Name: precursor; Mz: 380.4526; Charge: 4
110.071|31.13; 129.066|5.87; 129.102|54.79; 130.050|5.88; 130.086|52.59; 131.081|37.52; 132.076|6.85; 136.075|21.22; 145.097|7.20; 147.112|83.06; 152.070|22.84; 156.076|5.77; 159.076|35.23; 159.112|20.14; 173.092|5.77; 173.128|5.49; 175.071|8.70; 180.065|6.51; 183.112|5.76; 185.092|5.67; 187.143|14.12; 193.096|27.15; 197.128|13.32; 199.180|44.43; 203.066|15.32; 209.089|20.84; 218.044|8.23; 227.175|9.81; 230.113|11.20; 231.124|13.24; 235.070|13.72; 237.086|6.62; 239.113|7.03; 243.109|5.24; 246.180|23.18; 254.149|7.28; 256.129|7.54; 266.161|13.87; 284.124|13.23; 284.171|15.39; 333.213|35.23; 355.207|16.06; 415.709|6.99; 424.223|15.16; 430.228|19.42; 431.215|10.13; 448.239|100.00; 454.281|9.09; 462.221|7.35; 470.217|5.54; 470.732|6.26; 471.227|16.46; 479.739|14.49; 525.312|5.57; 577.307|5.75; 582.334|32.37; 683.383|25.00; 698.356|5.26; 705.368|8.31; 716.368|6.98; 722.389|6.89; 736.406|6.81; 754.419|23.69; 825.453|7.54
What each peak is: 110.071 [imm H], 129.102 [y1-H2O], 130.086 [y1-NH3], 136.075 [imm Y], 147.112 [y1], 175.071 [int DS-CO], 193.096 [a2], 203.066 [int DS], 243.109 [b4-NH3++], 246.180 [y2], 333.213 [y3], 415.709 [b7++], 430.228 [y4-H2O], 431.215 [y4-NH3], 448.239 [y4], 470.732 [b8-H2O++], 471.227 [b8-NH3++], 479.739 [b8++], 698.356 [b6-H2O], 716.368 [b6]
Possible peptides: {"GYKH(+15.99)TLNQIDSVK": "65%"}
Precursor neutral mass: 1517.781 Da

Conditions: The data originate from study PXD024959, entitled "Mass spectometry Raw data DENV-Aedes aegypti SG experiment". The study's record names Aedes aegypti and Dengue virus. Proteolytic enzyme: trypsin.